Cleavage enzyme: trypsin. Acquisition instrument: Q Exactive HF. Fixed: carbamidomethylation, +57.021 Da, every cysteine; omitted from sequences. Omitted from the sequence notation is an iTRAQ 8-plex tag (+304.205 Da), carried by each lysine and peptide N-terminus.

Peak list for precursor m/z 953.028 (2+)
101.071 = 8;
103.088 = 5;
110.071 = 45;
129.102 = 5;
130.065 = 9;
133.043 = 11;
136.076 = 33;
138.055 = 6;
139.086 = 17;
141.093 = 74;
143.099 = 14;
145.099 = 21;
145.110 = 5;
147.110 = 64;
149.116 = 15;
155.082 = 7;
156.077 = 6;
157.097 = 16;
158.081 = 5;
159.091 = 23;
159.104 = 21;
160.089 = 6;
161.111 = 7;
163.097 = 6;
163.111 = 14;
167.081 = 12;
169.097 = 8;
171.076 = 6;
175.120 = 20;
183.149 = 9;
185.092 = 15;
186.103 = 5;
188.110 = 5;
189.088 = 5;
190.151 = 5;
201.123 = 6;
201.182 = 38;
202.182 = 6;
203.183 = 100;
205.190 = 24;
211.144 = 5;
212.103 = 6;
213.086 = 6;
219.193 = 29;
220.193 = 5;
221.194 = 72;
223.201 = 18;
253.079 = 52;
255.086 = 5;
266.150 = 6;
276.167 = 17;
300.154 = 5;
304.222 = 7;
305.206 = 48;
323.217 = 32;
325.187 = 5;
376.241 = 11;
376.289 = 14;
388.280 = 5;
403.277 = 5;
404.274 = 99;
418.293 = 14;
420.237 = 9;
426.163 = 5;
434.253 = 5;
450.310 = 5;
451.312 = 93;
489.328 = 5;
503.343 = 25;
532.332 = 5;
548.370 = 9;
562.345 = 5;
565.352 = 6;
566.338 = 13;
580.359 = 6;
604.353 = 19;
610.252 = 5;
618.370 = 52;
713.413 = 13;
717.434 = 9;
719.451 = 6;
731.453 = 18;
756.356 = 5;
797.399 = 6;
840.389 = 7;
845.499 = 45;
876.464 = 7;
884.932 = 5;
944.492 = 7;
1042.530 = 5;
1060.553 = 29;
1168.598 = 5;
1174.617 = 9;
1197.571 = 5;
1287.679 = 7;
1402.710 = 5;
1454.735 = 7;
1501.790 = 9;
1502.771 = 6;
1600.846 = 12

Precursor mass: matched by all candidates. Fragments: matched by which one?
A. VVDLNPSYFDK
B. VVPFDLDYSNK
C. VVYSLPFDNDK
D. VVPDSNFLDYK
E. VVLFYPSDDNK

Option A, VVDLNPSYFDK.

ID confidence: 99%
Peak identities: 451.312 y1, 566.338 y2, 713.413 y3, 876.464 y4, 1060.553 y6, 1174.617 y7, 1287.679 y8, 1402.710 y9, 1501.790 y10, 404.274 b1, 503.343 b2, 618.370 b3, 731.453 b4, 845.499 b5, 1454.735 b10, 1042.530 y6-H2O, 376.289 a1, 325.187 internal LNP, 426.163 internal YFD, 136.076 immonium Y